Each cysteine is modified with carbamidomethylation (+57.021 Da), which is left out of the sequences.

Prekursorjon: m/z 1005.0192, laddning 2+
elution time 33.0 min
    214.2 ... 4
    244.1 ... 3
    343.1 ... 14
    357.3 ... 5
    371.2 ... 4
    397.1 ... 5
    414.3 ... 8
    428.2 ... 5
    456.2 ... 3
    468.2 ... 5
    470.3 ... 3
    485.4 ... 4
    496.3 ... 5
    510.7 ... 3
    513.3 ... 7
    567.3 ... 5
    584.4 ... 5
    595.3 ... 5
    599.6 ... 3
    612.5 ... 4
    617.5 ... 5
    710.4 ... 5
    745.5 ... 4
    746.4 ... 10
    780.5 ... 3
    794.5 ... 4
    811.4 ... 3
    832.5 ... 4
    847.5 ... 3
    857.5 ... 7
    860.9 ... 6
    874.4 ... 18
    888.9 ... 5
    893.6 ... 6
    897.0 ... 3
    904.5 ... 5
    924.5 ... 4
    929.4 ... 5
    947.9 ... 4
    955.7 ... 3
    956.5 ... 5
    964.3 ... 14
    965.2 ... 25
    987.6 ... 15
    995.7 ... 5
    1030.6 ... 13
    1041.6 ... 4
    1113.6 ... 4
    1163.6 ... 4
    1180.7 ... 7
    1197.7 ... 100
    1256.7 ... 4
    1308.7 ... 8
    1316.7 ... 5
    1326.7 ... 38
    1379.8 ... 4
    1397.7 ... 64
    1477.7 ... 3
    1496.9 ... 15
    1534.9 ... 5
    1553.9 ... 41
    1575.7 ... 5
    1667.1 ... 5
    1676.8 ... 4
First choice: VNELGVAEPLIQQQGEER
Probability: 99%
Modifications: none
Formula: C85H141N25O31
Monoisotopic mass: 2008.0225 Da
Explained intensity: 64%
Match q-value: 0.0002
Precursor neutral mass: 2008.024 Da
Annotated peaks: 1197.7 (y10) | 1397.7 (y12) | 1553.9 (y14) | 1326.7 (y11) | 874.4 (y7) | 987.6 (y8) | 1496.9 (y13) | 343.1 (b3) | 746.4 (y6) | 1308.7 (y11-H2O) | 1180.7 (y10-NH3) | 513.3 (b5) | 584.4 (a6) | 595.3 (b6-NH3) | 428.2 (a4) | 496.3 (b5-NH3) | 214.2 (b2) | 794.5 (b8-H2O) | 1379.8 (y12-H2O) | 485.4 (a5) | 612.5 (b6) | 599.6 (y10^2) | 456.2 (b4) | 955.7 (y17^2)

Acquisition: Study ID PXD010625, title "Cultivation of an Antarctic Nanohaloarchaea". The sample was digested using trypsin. The spectra were recorded on Orbitrap Fusion Lumos. Expect fragment mass errors of up to 0.5 m/z.